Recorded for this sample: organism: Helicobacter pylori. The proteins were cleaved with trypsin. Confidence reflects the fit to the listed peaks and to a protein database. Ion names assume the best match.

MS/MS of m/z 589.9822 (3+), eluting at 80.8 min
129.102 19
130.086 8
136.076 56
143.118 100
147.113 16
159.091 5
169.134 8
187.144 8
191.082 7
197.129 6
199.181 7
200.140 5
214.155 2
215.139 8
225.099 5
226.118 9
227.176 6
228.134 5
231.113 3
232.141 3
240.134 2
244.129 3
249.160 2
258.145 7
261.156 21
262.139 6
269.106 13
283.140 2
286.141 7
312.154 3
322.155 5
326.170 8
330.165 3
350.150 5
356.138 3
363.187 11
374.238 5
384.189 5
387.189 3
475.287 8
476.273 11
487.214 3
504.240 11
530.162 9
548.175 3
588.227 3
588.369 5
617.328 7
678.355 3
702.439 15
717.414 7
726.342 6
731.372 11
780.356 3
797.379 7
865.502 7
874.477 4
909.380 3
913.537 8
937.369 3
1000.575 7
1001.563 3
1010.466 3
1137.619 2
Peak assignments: y(1) 147.113; y(2) 261.156; y(3) 374.238; y(4) 475.287; y(5) 588.369; y(6) 717.414; y(8) 913.537; y(9) 1000.575; y(10) 1137.619; b(2) 286.141; b(3) 387.189; y(1)-H2O 129.102; y(1)-NH3 130.086; y(2)-NH3 244.129; a(1) 143.118; a(2) 258.145; internal DTI-H2O 312.154; internal PVE 326.170; internal DTI 330.165; internal MHS 356.138
Proposed peptides:
1. [Carbamidomethyl]-LDTIMHSPVEITINK (more likely than not, 65%)
Observed mass: 1766.925 Da